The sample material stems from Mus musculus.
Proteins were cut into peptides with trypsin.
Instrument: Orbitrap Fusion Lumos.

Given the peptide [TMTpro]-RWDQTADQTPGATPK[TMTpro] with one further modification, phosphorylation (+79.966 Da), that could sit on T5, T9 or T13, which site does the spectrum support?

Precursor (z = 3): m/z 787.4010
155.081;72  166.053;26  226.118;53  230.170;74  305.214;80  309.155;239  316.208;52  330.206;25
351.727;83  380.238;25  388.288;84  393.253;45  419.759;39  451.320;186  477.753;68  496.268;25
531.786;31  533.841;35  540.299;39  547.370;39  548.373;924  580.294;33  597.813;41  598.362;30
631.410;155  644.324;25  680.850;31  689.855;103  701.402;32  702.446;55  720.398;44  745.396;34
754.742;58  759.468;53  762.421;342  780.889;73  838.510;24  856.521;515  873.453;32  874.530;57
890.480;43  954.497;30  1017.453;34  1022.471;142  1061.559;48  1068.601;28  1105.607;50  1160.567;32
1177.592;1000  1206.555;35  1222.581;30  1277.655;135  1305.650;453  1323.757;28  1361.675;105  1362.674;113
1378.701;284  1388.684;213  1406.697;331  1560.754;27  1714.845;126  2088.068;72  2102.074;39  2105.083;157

y6^2+ at 477.753, b11^2+ at 780.889 and b9 at 1406.697 can be explained by T13 but not by T9. The ions b7 at 1177.592, b8 at 1305.650 and b9 at 1406.697 fit T13 and not T5. It is on T13, making the peptide [TMTpro]-RWDQTADQTPGAT[Phospho]PK[TMTpro].

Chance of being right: 99%
Ions assigned: 1177.592: b7, 548.373: y2, 856.521: y6-H3PO4, 1305.650: b8, 762.421: b3, 1406.697: b9, 1378.701: a9, 1388.684: b9-H2O, 451.320: y1, 631.410: y3-H3PO4, 1277.655: a8, 1714.845: b13-H3PO4, 351.727: y4-H3PO4^2+, 305.214: intact tag, 780.889: b11^2+, 155.081: internal-PG, 477.753: y6^2+, 754.742: precursor-H3PO4^3+, 702.446: y4-H3PO4, 759.468: y5-H3PO4, 226.118: internal-PGA, 316.208: y3-H3PO4^2+, 890.480: b4, 745.396: b3-NH3, 580.294: b7-H2O^2+, 873.453: b4-NH3, 1160.567: b7-NH3, 531.786: b6^2+, 954.497: y6, 380.238: y5-H3PO4^2+, 496.268: b5^2+, 644.324: b8-H2O^2+